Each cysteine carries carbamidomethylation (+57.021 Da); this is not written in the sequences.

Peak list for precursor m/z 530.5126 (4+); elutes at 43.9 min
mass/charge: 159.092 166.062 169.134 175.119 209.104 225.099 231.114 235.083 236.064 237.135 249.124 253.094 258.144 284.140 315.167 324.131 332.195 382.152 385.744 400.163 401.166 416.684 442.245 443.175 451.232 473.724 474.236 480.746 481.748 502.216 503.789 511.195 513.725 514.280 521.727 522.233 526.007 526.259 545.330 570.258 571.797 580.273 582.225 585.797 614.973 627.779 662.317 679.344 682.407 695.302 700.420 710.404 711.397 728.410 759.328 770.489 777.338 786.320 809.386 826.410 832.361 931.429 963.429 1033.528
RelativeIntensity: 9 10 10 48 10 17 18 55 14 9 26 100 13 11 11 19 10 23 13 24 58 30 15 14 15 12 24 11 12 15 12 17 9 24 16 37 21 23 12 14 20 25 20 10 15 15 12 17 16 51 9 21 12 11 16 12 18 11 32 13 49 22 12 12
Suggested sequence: EFVRPVHDAHVHDEFER
Chance of being right: 0.90
Other contenders: none close
Formula: C94H135N29O28; Monoisotopic mass: 2118.0031 Da; Bonds covered: 9 of 16
Labelled peaks:
  175.119 y1
  249.124 a2
  324.131 int(HDA)
  416.684 y6++
  451.232 y3
  481.748 b8-H2O++
  514.280 b4-H2O
  526.007 prec-H2O++++
  526.259 prec-H2O++++ isotope
  580.273 y4
  585.797 b10-H2O++
  614.973 y15+++
  627.779 y10++
  695.302 y5
  700.420 a6
  710.404 b6-H2O
  728.410 b6
  832.361 y6
  931.429 y7
  1033.528 b9-H2O

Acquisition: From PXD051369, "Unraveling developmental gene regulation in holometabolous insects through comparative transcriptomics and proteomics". Source organism: Bombyx mori. Protease used: trypsin. Instrument: Orbitrap Exploris 480; fragmentation: HCD.